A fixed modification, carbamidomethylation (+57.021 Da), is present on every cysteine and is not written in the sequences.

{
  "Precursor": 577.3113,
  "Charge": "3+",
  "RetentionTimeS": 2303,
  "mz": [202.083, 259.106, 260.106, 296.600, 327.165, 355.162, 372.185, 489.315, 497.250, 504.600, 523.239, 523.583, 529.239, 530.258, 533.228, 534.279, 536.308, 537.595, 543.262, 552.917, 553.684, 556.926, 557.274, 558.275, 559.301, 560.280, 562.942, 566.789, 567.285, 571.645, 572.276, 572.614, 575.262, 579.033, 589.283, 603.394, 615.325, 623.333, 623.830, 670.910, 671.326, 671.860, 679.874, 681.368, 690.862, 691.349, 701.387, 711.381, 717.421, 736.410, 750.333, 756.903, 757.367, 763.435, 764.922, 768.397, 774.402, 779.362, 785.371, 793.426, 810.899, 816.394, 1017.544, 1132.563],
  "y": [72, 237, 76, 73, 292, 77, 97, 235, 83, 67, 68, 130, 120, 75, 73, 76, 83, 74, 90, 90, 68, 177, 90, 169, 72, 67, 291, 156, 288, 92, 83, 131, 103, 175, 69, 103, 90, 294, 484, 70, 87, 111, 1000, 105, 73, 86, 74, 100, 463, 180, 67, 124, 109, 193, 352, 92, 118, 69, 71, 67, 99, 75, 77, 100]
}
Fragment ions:
489.315  y4
717.421  y6 +DL
1017.544  y8 +NW
1132.563  y9 +D
566.789  y9++
623.333  y10++ +L
679.874  y11++ +I
736.410  y12++ +I
764.922  y13++ +G
202.083  b2 +SN
259.106  b3 +G
372.185  b4 +I
558.275  y9-NH3++
355.162  b4-NH3
571.645  prec-NH3+++
529.239  internal LDNW
Interpretation: SNGIILDNWDLSVKR 0.99
PTMs: none
Monoisotopic mass: 1728.9159 Da
Precursor error: -2.2 ppm
Explained intensity: 41%
Cleavages seen: 8 of 14
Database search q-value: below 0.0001
Source protein: Chemotaxis protein MotB (motB, A0A1G5FXW6)
Protein positions: 194-208
Precursor neutral mass: 1728.912 Da
Order taken from the database: S1-N2, N8-W9, D10-L11, S12-R15

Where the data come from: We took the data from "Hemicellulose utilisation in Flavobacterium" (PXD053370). organism=Flavobacterium sp. F52. Recorded for this sample: material: whole cells; medium: minimal A medium with glucose. The protease used was trypsin. Tandem mass spectra were obtained on Orbitrap Fusion.